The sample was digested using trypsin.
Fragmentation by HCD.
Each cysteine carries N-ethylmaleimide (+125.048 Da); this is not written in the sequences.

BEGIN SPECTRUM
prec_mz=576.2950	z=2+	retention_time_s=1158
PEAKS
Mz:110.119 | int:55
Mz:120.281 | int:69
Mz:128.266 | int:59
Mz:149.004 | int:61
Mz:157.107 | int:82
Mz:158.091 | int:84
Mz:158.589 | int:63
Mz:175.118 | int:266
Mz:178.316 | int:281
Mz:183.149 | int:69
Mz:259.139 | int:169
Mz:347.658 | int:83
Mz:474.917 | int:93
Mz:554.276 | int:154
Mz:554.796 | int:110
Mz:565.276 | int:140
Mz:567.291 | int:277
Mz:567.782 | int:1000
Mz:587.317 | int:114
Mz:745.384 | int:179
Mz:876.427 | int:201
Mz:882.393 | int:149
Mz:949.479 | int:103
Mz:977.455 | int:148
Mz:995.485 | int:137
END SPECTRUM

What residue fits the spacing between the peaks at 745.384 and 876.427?
Gap of 131.043 observed, consistent with residue mass 131.040 for methionine (M).

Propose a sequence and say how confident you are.
1. RISTESAMTR, firm, 99%

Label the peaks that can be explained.
y1 (175.118) | y5 (565.276) | y6^2+ (347.658) | y8 (882.393) | y9 (995.485) | b5 (587.317) | b7 (745.384) | b8 (876.427) | b9 (977.455) | y1-H2O (157.107) | y1-NH3 (158.091) | y2-NH3 (259.139) | a9 (949.479) | prec-H2O^2+ (567.291) | prec-NH3^2+ (567.782)